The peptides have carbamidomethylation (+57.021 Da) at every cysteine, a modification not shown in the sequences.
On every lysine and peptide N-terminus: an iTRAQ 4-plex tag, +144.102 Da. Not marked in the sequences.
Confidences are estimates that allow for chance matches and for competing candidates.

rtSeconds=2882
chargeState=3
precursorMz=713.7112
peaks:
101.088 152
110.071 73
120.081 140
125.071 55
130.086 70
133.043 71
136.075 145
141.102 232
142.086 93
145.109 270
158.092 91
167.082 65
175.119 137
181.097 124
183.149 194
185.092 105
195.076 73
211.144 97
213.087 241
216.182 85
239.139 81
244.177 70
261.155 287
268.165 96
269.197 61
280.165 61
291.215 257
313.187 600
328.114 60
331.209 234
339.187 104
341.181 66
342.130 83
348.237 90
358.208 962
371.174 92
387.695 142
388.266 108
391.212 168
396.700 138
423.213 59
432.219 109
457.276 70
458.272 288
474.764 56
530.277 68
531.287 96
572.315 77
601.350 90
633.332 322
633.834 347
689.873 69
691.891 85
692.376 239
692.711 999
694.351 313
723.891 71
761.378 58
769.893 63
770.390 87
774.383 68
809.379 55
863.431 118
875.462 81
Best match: VM[Oxidation]PICLPSKDYAEVGR [very high]
Modifications: oxidation on M2
Molecular formula: C88[13C]6H155N23[15N]2O27S2
Calculated mass: 2138.1108 Da
Matched intensity: 30%
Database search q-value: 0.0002
Protein match: Haptoglobin (HP, P00738)
Order taken from the database: P3-I4, P7-K9, A12-E13, V14-G15
Peak assignments: 633.834 = y10++ iso1, 633.332 = y10++, 694.351 = y6, 145.109 = intact tag, 692.376 = precursor-CH4SO+++, 331.209 = y3, 391.212 = b2, 136.075 = imm(Y), 175.119 = y1, 531.287 = y5, 158.092 = y1-NH3, 601.350 = b4, 770.390 = y12++ iso1, 216.182 = a1, 133.043 = imm(C(cam)), 244.177 = b1, 689.873 = y11++, 769.893 = y12++, 761.378 = b5, 809.379 = y7

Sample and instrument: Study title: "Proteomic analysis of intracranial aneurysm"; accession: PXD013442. The sample was prepared from Homo sapiens. The sample: material: brain vessel tissue; groups in itraq mix: control and three intracranial aneurysm subgroups (pooled). Proteins were cut into peptides with trypsin. Recorded with HCD fragmentation (instrument: LTQ Orbitrap).